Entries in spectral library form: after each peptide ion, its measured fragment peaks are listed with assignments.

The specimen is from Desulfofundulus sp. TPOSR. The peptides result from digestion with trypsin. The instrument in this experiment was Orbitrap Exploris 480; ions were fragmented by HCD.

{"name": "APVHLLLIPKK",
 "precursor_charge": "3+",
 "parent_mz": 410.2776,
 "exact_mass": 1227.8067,
 "msms": [[102.055,4],[104.053,27],[110.072,8,"imm(H)"],[120.081,3],[129.103,100,"y1-H2O"],[130.087,8,"y1-NH3"],[136.077,1],[141.102,6,"a2"],[147.113,13,"y1"],[159.077,1],[169.098,4,"b2"],[169.135,3],[175.120,2],[186.635,3,"y3²⁺"],[197.129,1],[197.165,2],[199.181,3],[215.138,2],[218.150,1],[221.130,2],[223.155,2],[226.156,20],[227.116,2],[227.156,1],[227.180,2],[237.136,4],[240.138,1],[242.187,9],[243.135,3],[244.167,2],[251.152,4],[260.198,3],[265.129,2],[266.686,4],[275.210,3,"y2"],[296.670,2],[302.206,5],[332.196,2],[334.191,6,"internal PVH"],[337.226,2],[346.226,1],[354.253,3,"y3-H2O"],[372.201,1],[372.262,42,"y3"],[378.216,3],[385.210,2],[386.217,2],[386.599,8,"y10³⁺"],[392.230,2],[401.227,2],[405.227,4,"b4"],[429.198,2],[434.757,1],[441.286,2],[445.278,4],[447.274,8,"internal PVHL"],[466.254,2],[468.607,2],[472.327,1],[473.287,2],[477.319,3,"internal HLLL"],[481.334,13,"y8²⁺"],[485.347,7,"y4"],[486.270,2],[490.300,3],[496.277,2],[502.293,4],[518.308,7,"b5"],[530.867,5,"y9²⁺"],[535.858,3],[542.291,2],[544.348,4],[548.817,2],[557.303,2],[558.313,1],[560.358,10,"internal PVHLL"],[576.390,1],[579.391,8,"y10²⁺"],[590.405,3],[592.329,3],[598.430,9,"y5"],[619.328,3],[626.331,2],[627.326,2],[631.394,13,"b6"],[632.389,4],[644.343,3],[661.375,2],[673.443,15,"internal PVHLLL"],[688.390,22],[689.384,7],[711.516,4,"y6"],[716.491,1],[732.416,4],[744.477,10,"b7"],[772.430,2],[786.532,4],[824.599,5,"y7"],[961.665,1,"y8"],[962.634,1]]}
Estimated probability: 0.99

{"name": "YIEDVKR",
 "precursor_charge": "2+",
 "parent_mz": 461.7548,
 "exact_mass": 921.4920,
 "msms": [[102.055,1,"imm(E)"],[110.072,2],[129.103,3],[136.076,59,"imm(Y)"],[157.098,1],[169.134,2],[175.120,11,"y1"],[197.129,5],[215.139,1,"internal IE-CO"],[243.135,1,"internal IE"],[249.161,60,"a2"],[265.156,1],[277.156,9,"b2"],[286.141,1],[286.187,1,"y2-NH3"],[296.198,1],[303.214,2,"y2"],[314.676,4,"y5-H2O²⁺"],[323.681,3,"y5²⁺"],[362.208,4],[380.223,10,"y6²⁺"],[402.284,12,"y3"],[407.547,2],[453.242,2,"p-NH3²⁺"],[484.770,6],[517.311,17,"y4"],[524.234,1],[542.283,1],[573.319,1],[628.344,7,"y5-H2O"],[629.334,5],[637.316,1],[646.354,100,"y5"],[759.439,21,"y6"],[823.384,2]]}
Estimated probability: 0.99

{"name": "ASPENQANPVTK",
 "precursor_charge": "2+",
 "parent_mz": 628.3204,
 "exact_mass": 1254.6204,
 "msms": [[106.779,3],[129.103,5,"y1-H2O"],[131.081,6,"a2"],[143.336,3],[147.113,6,"y1"],[159.076,4,"b2"],[175.122,4],[185.094,3,"internal SP"],[199.108,9,"internal PE-CO"],[227.103,15,"internal PE"],[230.149,4,"y2-H2O"],[248.162,16,"y2"],[272.907,3],[341.146,6,"internal PEN"],[444.283,20,"y4"],[469.204,4,"internal PENQ"],[497.701,7],[540.277,10,"y10-H2O²⁺"],[541.272,5],[549.285,100,"y10²⁺"],[554.225,3],[558.327,8,"y5"],[592.800,9,"y11²⁺"],[619.306,4],[637.261,4],[654.282,8,"internal PENQAN"],[757.424,7,"y7"],[871.469,30,"y8"],[982.493,4,"y9-H2O"],[1000.497,16],[1011.477,4],[1097.564,10,"y10"],[1098.554,4],[1239.200,3]]}
Estimated probability: 0.99

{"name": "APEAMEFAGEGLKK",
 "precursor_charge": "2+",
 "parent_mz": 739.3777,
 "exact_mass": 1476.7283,
 "msms": [[102.055,12,"imm(E)"],[104.053,5,"imm(M)"],[120.081,7,"imm(F)"],[129.103,69,"y1-H2O"],[130.087,8,"y1-NH3"],[136.076,4],[141.103,63,"a2"],[147.113,16,"y1"],[157.134,3],[169.098,58,"b2"],[173.093,4,"internal EA-CO"],[175.120,7],[185.130,4],[199.108,19,"internal PE-CO"],[201.087,18,"internal EA"],[227.104,42,"internal PE"],[228.172,4],[235.108,8],[244.094,3,"internal GEG"],[257.199,3,"y2-H2O"],[261.093,4,"internal ME"],[263.103,18],[270.146,5,"a3"],[275.208,21,"y2"],[280.131,10,"b3-H2O"],[298.098,4],[298.141,94,"b3"],[314.120,3,"internal EAM-H2O"],[332.130,3,"internal EAM"],[341.183,11,"a4"],[369.178,45,"b4"],[376.189,12],[401.189,5],[407.196,3],[424.222,21],[429.181,16,"internal PEAM"],[445.314,27,"y4"],[472.223,9,"a5"],[500.220,14,"b5"],[555.290,3,"y10²⁺"],[558.222,12,"internal PEAME"],[559.232,5],[574.358,4,"y5"],[581.333,5],[581.666,4],[590.808,8,"y11²⁺"],[601.267,5,"a6"],[629.260,18,"b6"],[631.380,43,"y6"],[640.302,3],[646.319,9,"y12-H2O²⁺"],[646.829,8],[655.329,7,"y12²⁺"],[655.827,10,"y12²⁺ isotope"],[685.846,4],[686.340,6],[694.846,8,"y13-H2O²⁺"],[695.350,9,"y13-H2O²⁺ isotope"],[702.417,40,"y7"],[703.856,84,"y13²⁺"],[704.015,3],[704.356,100,"y13²⁺ isotope"],[705.311,7],[721.389,4],[730.367,9,"p-H2O²⁺"],[730.872,14,"p-H2O²⁺ isotope"],[741.404,4],[748.343,4],[757.489,3],[776.335,10,"b7"],[793.329,3],[807.445,44],[847.373,6,"b8"],[849.488,62,"y8"],[854.482,5],[871.494,14],[871.991,20],[921.027,17],[921.531,21],[960.525,12,"y9-H2O"],[961.514,8],[978.087,4],[978.531,85,"y9"],[1033.436,3,"b10"],[1034.449,4],[1090.470,5],[1092.530,3],[1109.570,71,"y10"],[1162.600,4,"y11-H2O"],[1163.595,4,"y11-H2O isotope"],[1180.609,64,"y11"],[1203.540,4,"b12"],[1204.525,3],[1291.637,9,"y12-H2O"],[1292.662,9],[1293.641,4],[1309.653,47,"y12"],[1310.655,51,"y12 isotope"],[1406.726,3],[1407.712,4]]}
Estimated probability: 0.99